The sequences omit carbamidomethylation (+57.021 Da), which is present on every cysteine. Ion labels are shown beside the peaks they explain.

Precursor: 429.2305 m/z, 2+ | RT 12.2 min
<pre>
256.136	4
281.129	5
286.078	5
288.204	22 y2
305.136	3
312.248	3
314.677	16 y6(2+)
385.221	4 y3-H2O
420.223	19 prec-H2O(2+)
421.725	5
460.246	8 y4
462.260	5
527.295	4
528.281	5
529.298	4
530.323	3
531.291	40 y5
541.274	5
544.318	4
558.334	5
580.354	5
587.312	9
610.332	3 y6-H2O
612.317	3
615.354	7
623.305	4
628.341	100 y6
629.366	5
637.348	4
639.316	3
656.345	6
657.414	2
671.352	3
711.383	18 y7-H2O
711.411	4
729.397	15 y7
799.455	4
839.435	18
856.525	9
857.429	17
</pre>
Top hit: GATPAGDLR (confident)
Elemental formula: C35H60N12O13; Theoretical neutral mass: 856.4403 Da; Precursor error: +7.2 ppm; Matched intensity: 60%; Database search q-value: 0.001; Protein: NADH:ubiquinone oxidoreductase 13 kD-like subunit (CHLRE_03g178250v5, Q6UP30); Protein positions: 54-62; Precursor neutral mass: 856.446 Da; Stretches of unproven order: G1-A2, G6-D7, L8-R9

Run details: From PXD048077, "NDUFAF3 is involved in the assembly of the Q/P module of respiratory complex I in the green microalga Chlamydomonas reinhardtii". This sample is of Chlamydomonas reinhardtii origin. Sample details: material: purified mitochondria; extract: immunoprecipitation eluate. Protease: trypsin. Measured on Q Exactive.